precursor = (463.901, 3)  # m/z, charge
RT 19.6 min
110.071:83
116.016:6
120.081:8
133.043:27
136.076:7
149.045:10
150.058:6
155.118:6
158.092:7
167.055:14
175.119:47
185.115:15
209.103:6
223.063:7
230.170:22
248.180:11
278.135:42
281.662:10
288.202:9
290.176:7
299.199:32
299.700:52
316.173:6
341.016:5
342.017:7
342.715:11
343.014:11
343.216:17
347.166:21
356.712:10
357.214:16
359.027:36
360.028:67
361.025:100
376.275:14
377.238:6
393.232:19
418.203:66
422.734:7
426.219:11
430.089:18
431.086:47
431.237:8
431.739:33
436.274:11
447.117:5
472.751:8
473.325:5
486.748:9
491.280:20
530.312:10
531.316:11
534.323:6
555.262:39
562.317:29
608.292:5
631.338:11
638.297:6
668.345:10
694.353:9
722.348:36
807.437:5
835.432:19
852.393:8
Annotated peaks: y1 +R 175.119 | y3 +GD 347.166 | y4 +A 418.203 | y5 +H 555.262 | y5(2+) 278.135 | y6 +L 668.345 | b1 +(tmt)-F 377.238 | b2 +N 491.280 | b3 +A 562.317 | b4 +C(cam) 722.348 | b5 +L 835.432 | b6(2+) +H 486.748 | b9(2+) +AGD 608.292 | y1-NH3 158.092 | a3 534.323 | a4 694.353 | a5 807.437 | imm. H 110.071 | imm. F 120.081 | imm. C(cam) 133.043 | whole tag 230.170
Peptide call: (tmt)-FNAC(cam)LHAGDR
ID confidence: almost certain
Other contenders: nothing close
Mods: a TMT 6/10/11-plex tag on the N-terminus and carbamidomethylation on C4
Calculated mass: 1388.6822 Da
Intensity explained: 42%
Bonds covered: 8 of 9
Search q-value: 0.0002
Source protein: Hydantoinase B/oxoprolinase family protein (E8L03_14580, A0ABX6NHM8)
Taxon: Oceanidesulfovibrio marinus
Residues whose order the peaks leave open: G8-D9

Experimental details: Sample from Oceanidesulfovibrio marinus. Recorded for this sample: run type: fraction series; strain: CS1; material: cells. Proteins were subjected to digestion with trypsin. MS/MS on Q Exactive Plus, fragmentation by HCD.